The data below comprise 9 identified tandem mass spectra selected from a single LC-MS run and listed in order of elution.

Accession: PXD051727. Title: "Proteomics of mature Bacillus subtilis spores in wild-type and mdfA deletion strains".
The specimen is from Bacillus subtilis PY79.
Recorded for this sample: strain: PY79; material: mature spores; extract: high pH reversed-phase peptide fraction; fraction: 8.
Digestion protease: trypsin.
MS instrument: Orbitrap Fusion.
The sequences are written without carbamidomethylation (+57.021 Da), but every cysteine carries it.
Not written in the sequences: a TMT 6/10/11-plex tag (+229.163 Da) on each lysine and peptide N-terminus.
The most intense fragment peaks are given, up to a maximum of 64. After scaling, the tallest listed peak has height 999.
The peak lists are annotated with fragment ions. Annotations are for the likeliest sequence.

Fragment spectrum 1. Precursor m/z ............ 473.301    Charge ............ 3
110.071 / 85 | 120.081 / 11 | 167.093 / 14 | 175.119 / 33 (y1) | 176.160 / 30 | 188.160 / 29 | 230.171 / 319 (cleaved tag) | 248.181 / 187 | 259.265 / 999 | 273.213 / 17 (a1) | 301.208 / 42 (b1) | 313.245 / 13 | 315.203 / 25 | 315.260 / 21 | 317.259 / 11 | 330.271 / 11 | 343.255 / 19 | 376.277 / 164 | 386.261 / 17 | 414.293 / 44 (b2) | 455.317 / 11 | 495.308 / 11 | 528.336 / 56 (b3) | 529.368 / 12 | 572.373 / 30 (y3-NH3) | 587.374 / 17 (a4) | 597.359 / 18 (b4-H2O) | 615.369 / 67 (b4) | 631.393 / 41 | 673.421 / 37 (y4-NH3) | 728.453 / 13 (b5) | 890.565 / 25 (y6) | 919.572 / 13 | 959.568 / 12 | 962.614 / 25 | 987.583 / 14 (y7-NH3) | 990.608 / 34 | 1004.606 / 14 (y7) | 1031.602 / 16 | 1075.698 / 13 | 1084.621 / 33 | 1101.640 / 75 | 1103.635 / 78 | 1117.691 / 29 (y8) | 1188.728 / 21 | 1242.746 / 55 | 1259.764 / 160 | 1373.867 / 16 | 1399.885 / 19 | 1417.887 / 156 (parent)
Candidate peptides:
1. ALNSLTGKR: 0.90
Modified residues: only the fixed ones
Observed mass: 1416.881 Da

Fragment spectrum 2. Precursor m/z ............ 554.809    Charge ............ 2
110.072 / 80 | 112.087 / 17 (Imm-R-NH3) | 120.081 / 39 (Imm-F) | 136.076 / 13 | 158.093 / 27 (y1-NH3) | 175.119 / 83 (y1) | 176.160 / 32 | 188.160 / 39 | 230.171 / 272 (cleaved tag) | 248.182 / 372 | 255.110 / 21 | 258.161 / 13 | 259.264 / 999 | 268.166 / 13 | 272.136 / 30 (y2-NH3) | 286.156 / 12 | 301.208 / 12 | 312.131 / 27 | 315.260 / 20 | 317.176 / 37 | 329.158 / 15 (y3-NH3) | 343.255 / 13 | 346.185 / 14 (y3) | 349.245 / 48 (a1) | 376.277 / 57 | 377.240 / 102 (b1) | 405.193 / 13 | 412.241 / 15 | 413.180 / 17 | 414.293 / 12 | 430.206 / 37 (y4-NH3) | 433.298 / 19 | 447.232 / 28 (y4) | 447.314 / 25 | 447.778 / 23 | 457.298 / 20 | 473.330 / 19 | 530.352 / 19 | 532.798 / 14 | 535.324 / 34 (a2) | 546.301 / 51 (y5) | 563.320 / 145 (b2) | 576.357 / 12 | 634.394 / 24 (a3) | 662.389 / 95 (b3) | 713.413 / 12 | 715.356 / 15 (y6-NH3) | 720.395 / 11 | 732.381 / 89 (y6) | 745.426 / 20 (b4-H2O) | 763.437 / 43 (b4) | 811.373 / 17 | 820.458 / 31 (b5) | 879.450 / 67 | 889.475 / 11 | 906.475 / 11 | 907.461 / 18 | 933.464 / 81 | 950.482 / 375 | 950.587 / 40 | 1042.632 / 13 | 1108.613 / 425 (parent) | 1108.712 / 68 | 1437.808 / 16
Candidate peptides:
1. FWVTGNR: 0.99
Modified residues: only the fixed ones
Observed mass: 1107.603 Da

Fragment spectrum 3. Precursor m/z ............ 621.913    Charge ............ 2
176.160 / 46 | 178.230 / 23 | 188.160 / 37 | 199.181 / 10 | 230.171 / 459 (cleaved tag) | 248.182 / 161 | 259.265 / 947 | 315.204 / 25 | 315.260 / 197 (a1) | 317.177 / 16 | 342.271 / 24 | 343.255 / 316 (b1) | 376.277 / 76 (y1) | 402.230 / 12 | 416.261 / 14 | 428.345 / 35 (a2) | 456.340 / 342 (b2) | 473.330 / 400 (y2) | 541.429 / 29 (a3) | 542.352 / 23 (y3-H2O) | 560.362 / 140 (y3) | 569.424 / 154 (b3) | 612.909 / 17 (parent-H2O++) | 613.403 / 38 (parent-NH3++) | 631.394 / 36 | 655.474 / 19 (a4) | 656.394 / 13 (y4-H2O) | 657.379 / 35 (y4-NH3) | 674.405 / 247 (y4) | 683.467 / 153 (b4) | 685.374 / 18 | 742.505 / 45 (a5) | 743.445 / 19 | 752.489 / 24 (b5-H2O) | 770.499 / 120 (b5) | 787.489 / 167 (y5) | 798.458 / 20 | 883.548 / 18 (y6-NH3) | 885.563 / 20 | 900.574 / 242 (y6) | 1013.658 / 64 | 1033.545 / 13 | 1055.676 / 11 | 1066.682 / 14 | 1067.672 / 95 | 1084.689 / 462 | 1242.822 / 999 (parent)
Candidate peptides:
1. ILINSPK: 0.99
Modified residues: only the fixed ones
Observed mass: 1241.811 Da

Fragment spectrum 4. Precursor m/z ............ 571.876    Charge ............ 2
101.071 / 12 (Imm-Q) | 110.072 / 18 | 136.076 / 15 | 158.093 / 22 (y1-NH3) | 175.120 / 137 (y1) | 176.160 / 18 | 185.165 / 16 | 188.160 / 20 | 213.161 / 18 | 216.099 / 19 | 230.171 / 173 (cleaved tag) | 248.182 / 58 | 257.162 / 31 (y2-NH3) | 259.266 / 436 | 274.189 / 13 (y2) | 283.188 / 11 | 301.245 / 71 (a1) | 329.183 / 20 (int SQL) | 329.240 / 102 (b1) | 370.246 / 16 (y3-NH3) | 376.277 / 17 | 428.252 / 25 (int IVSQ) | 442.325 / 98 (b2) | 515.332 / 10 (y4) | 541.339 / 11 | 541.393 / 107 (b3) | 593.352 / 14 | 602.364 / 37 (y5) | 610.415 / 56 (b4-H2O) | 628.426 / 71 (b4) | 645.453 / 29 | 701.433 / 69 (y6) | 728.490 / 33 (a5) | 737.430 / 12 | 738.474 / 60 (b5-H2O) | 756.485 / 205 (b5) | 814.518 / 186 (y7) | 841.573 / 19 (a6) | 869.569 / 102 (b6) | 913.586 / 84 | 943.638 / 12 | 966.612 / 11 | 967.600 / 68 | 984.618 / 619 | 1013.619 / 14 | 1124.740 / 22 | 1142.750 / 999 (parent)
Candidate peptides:
1. VIVSQLVR: 0.99
Modified residues: only the fixed ones
Observed mass: 1141.737 Da

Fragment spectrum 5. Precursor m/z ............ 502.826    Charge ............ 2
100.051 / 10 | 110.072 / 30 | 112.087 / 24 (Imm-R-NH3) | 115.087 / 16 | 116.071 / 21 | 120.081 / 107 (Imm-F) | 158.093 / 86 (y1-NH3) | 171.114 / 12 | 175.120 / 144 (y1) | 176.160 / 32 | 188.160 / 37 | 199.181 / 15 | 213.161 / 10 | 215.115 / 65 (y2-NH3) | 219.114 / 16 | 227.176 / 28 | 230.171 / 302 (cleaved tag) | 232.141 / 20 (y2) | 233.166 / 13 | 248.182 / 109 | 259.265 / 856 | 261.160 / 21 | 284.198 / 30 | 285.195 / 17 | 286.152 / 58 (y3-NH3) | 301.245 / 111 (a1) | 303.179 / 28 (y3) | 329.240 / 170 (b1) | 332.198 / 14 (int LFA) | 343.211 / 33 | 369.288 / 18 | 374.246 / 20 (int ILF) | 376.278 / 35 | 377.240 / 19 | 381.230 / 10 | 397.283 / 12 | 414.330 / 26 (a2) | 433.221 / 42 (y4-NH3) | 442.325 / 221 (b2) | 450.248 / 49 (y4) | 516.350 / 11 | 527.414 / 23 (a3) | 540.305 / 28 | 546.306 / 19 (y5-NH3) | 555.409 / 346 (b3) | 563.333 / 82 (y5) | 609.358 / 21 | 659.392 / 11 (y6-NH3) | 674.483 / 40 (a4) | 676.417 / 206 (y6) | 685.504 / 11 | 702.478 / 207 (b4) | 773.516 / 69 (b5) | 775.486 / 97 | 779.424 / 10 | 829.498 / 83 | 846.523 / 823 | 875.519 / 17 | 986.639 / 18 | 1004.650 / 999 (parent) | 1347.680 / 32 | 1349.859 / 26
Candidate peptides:
1. VILFAGR: 0.99
Modified residues: only the fixed ones
Observed mass: 1003.637 Da

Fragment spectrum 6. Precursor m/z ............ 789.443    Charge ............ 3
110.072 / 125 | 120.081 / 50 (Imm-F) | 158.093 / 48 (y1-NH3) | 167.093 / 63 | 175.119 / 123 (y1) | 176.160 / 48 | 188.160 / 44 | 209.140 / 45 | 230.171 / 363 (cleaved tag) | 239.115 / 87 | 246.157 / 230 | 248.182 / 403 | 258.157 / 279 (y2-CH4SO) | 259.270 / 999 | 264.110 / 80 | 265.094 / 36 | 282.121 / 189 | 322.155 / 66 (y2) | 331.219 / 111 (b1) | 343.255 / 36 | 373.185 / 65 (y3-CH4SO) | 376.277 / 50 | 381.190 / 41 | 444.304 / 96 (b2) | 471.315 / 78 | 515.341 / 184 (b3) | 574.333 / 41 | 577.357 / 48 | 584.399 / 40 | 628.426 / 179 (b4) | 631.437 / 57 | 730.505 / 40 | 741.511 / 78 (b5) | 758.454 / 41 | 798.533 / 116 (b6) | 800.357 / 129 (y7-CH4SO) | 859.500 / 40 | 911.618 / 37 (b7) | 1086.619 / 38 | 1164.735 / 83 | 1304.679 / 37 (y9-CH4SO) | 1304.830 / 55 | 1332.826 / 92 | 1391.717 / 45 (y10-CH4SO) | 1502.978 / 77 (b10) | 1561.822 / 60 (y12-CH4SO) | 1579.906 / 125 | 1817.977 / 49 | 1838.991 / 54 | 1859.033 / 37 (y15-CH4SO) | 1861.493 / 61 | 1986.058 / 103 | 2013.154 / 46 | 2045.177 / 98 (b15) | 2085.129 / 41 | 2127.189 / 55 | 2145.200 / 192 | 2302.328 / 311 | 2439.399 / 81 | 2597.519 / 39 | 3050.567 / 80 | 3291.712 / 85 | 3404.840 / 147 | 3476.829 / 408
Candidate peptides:
1. TIALLGLSFKPNTDDM(+15.99)R: 0.99
Modified residues: oxidation on M16
Observed mass: 2365.307 Da

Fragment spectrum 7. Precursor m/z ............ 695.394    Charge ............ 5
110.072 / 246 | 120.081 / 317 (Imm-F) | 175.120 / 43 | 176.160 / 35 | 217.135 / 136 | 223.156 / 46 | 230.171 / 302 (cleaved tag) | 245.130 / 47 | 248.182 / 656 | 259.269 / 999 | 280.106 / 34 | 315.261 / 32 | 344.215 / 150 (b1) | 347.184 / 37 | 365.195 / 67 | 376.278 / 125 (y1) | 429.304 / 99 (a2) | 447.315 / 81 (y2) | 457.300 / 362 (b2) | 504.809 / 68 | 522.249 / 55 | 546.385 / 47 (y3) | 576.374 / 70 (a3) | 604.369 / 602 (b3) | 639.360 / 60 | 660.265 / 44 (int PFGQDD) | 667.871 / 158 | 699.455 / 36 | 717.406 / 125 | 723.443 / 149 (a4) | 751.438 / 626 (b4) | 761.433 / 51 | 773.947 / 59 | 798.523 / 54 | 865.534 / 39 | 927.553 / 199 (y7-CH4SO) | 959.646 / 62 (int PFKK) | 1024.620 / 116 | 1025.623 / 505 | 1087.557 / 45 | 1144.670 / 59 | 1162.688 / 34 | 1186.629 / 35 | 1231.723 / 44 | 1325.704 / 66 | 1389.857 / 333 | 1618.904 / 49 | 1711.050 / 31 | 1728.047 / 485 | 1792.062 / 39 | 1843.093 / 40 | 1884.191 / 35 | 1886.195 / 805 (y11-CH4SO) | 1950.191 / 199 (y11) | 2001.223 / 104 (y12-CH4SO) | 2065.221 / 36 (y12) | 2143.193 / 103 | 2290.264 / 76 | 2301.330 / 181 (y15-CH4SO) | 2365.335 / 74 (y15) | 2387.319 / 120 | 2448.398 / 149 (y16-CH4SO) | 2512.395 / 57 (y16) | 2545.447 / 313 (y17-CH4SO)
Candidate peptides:
1. NIFFIPFGQDDPFKKPNSM(+15.99)VAK: 0.99
Modified residues: oxidation on M19
Observed mass: 3471.934 Da

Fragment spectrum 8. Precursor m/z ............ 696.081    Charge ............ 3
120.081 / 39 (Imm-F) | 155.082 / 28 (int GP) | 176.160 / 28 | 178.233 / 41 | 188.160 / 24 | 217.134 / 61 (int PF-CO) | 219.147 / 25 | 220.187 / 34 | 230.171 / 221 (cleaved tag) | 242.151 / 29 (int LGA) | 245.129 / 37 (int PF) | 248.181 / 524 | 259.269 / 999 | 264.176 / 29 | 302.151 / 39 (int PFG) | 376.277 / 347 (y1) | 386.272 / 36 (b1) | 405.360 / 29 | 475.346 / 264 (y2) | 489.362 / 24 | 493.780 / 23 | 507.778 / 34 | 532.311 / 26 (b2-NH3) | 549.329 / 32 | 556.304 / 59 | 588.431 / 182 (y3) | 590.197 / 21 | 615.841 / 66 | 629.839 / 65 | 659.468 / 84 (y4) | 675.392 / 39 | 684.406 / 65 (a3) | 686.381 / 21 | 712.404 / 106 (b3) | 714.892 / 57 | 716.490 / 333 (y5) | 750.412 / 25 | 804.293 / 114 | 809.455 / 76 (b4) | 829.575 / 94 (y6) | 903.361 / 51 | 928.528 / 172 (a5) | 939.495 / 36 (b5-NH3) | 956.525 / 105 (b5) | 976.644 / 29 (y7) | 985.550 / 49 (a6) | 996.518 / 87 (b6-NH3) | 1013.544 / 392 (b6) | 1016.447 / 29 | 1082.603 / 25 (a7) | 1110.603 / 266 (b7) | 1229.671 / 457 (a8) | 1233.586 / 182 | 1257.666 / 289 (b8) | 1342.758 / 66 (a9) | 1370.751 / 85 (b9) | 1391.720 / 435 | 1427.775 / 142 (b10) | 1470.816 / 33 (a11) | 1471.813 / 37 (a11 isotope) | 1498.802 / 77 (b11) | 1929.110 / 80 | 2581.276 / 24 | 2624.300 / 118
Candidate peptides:
1. RYYPFGPFLGALVK: 0.99
Modified residues: only the fixed ones
Observed mass: 2085.221 Da

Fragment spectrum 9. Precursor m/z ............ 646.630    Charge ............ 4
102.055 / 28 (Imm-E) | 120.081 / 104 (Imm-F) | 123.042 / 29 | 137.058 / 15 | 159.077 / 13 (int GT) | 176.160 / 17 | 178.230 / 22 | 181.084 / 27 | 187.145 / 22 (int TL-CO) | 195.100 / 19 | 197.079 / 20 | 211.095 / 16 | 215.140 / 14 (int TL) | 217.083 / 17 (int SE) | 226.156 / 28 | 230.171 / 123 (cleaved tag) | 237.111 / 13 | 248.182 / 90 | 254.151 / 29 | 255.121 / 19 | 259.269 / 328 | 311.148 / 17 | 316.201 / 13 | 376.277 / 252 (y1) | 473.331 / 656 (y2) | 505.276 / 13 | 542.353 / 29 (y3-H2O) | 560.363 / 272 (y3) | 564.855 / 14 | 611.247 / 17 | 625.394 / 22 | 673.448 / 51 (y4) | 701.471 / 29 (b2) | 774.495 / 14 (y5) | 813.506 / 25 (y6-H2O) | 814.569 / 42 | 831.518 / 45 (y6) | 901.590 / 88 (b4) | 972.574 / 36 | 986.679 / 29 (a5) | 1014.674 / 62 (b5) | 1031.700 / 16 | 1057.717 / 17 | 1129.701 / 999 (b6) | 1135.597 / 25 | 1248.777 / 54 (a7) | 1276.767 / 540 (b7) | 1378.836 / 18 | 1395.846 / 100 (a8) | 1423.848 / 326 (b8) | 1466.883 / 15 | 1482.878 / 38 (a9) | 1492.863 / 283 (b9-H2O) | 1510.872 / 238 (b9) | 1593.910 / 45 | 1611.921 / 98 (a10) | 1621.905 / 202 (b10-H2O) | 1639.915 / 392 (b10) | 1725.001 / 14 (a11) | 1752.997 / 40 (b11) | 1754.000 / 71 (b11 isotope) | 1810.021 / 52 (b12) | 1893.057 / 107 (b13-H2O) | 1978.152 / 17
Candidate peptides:
1. NKLSLDFFSELGTLSPK: 0.99
Modified residues: only the fixed ones
Observed mass: 2582.491 Da